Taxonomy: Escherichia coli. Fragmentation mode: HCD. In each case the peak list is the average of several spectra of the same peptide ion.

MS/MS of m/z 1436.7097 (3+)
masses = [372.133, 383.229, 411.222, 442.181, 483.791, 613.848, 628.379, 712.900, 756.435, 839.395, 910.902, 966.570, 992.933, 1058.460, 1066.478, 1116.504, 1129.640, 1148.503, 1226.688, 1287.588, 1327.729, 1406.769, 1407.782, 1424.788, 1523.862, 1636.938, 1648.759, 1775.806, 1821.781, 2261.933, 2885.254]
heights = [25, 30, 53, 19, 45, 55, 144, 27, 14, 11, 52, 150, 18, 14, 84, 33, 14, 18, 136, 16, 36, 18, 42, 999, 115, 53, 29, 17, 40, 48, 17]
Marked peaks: y6 at 628.379, y7 at 756.435, y9 at 966.570, y9++ at 483.791, y10 at 1129.640, y11 at 1226.688, y11++ at 613.848, y12 at 1327.729, y13 at 1424.788, y13++ at 712.900, y14 at 1523.862, y15 at 1636.938, b3 at 442.181, b19 at 2261.933, y13-H2O at 1406.769, y13-NH3 at 1407.782, int(PC(cam)N) at 372.133, int(PVDV) at 411.222
Sequences that fit:
1) MFYPC(cam)NYGYINHTLSLDGDPVDVLVPTPYPLQPGSVIR	90%
Modified residues: carbamidomethylation on C5
Formula: C198H295N47O57S2
Cleavages seen: 11 of 37
Protein: Inorganic pyrophosphatase (ppa, P0A7A9)
Position in protein: 50-87